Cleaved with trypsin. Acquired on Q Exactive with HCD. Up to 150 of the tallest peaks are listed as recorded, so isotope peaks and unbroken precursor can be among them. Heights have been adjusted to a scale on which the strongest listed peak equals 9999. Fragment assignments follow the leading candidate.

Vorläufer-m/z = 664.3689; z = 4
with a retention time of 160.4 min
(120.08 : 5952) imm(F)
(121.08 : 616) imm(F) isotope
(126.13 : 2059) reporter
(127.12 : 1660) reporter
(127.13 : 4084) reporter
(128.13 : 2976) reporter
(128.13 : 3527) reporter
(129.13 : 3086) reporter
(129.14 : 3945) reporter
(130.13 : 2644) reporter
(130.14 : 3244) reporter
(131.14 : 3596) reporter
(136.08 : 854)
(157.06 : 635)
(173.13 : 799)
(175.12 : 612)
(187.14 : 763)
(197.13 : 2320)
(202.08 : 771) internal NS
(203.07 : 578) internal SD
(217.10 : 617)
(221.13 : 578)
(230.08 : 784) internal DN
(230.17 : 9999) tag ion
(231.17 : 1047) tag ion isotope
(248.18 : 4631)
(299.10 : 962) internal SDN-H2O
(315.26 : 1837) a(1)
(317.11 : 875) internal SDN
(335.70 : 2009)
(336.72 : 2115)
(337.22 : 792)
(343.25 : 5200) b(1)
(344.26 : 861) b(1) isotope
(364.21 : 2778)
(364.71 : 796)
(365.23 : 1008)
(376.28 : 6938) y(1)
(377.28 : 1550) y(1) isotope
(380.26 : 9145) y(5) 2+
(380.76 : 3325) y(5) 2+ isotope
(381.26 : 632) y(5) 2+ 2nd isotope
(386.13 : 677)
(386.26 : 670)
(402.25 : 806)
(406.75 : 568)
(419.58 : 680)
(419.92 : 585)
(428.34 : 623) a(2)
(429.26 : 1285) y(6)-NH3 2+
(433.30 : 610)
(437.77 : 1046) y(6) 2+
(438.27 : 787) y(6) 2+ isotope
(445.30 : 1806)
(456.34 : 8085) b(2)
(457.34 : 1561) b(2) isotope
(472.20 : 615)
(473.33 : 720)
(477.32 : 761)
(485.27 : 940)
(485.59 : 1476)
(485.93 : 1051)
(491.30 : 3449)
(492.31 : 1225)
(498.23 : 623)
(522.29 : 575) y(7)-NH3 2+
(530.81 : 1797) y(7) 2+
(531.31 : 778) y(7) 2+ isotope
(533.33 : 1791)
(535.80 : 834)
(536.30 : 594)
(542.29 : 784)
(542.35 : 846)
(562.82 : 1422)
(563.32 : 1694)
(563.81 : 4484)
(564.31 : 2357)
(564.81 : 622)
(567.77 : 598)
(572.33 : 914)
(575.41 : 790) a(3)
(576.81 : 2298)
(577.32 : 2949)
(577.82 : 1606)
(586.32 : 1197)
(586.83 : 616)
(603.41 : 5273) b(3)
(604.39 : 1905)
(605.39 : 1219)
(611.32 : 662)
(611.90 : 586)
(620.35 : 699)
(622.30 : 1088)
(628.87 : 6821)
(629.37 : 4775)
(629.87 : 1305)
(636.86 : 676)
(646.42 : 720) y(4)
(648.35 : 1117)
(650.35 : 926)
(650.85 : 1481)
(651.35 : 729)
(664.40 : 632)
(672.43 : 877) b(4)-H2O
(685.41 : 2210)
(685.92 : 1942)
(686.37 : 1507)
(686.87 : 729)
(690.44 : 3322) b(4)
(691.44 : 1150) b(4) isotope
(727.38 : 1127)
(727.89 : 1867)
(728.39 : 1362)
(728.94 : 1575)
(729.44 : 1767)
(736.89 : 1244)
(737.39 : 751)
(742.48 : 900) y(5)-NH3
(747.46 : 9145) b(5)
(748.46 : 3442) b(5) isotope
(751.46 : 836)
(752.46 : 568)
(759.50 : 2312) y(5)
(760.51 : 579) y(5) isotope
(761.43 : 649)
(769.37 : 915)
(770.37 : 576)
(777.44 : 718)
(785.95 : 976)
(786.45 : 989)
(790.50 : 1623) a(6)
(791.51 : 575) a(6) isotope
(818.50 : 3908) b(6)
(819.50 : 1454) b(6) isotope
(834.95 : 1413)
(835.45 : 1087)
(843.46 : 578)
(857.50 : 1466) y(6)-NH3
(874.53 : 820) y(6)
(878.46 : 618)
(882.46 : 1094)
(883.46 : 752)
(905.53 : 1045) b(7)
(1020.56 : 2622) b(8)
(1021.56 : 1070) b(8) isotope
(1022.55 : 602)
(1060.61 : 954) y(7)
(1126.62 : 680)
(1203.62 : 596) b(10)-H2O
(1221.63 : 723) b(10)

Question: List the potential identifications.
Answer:
1. (tmt)-LLFSGASDNSIIM(ox)WDIGGRK(tmt): 90%